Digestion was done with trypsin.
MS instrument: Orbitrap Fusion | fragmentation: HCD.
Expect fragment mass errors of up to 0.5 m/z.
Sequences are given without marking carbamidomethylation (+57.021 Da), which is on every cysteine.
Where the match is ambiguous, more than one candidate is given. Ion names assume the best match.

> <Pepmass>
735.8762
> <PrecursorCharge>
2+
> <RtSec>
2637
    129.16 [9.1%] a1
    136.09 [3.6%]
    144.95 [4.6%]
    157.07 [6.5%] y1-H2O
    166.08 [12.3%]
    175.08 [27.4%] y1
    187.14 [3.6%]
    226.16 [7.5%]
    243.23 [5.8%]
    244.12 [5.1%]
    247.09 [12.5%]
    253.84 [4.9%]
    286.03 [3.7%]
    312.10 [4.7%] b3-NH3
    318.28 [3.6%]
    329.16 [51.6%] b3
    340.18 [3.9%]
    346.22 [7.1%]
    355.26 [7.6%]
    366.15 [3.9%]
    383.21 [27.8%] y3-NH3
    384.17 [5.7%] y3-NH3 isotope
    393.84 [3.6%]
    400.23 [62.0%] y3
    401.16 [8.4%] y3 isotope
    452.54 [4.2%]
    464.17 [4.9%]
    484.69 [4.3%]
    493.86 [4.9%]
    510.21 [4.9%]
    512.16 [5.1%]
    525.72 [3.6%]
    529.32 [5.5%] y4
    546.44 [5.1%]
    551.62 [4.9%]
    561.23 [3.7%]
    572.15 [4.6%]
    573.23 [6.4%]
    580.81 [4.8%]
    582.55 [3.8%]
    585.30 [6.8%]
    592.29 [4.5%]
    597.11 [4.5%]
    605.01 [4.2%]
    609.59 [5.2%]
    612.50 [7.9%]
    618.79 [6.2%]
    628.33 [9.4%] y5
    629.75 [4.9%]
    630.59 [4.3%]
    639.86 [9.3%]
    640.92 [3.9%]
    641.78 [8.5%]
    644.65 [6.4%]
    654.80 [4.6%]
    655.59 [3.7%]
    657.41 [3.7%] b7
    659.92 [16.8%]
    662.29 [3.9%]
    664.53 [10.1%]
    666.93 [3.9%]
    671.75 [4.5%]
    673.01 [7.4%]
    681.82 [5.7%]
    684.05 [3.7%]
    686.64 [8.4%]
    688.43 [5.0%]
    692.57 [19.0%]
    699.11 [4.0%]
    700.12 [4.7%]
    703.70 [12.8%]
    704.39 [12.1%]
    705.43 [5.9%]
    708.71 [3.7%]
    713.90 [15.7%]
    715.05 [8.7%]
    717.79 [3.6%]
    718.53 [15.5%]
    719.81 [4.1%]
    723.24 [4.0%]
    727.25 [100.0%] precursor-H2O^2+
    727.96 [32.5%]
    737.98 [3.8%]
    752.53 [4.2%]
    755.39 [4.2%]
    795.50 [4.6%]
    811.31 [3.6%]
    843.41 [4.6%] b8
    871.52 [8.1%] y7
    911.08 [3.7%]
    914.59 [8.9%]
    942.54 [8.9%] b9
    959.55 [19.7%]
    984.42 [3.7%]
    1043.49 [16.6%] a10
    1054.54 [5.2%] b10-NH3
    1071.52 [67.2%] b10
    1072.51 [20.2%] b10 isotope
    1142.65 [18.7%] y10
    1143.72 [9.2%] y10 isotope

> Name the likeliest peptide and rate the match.
RGDGTIGWVEPQR (firm)

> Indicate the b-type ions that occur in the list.
b3, b7, b8, b9 and b10.

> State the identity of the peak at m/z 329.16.
Ion b3 is the peak at m/z 329.16: the first 3 residues (RGD), charge 1+.